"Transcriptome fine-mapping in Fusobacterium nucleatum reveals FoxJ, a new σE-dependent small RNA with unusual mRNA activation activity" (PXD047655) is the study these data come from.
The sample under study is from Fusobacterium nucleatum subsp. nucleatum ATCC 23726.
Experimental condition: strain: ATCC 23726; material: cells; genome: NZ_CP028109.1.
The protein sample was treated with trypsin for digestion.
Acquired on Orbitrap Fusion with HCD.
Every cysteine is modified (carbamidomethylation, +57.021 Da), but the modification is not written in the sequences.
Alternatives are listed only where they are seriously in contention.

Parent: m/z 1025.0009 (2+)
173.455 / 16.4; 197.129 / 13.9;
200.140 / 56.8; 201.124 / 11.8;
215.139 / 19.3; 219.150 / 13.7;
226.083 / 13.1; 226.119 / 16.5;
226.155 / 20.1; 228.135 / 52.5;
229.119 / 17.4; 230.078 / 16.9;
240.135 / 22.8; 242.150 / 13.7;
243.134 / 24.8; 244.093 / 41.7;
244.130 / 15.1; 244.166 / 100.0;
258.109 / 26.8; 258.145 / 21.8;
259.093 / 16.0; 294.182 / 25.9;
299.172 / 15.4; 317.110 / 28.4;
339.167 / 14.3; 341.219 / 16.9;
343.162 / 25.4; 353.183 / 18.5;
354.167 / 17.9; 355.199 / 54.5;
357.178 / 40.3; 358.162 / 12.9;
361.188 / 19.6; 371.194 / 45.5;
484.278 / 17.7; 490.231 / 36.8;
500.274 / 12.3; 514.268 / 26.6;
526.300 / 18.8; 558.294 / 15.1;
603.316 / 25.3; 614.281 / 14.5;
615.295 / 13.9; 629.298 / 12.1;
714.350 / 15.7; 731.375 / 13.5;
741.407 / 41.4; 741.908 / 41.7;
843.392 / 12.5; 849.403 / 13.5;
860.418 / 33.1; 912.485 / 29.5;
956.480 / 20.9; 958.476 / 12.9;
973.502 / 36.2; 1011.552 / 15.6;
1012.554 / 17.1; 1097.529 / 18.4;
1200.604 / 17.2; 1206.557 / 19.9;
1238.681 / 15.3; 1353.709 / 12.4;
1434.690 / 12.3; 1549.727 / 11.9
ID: KEEIDSFLEDVEEIEPK (prob. 0.99)
Theoretical neutral mass: 2047.9837 Da
Explained intensity: 22%
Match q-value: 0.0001
Protein: Cell division protein FtsA (ftsA, D5RBA7)
Protein's organism: Fusobacterium nucleatum
Order not fixed by the main ion series: K1-E2, E3-I4, S6-F7, L8-E9, V11-E15, P16-K17
Fragment ions:
y2 244.166
y3-H2O 355.199
b2-H2O 240.135
b2 258.145
y2-H2O 226.155
b10 1206.557
y10 1200.604
b5 615.295
b7 849.403
int EID 358.162
y8 958.476
b4 500.274
y13 1549.727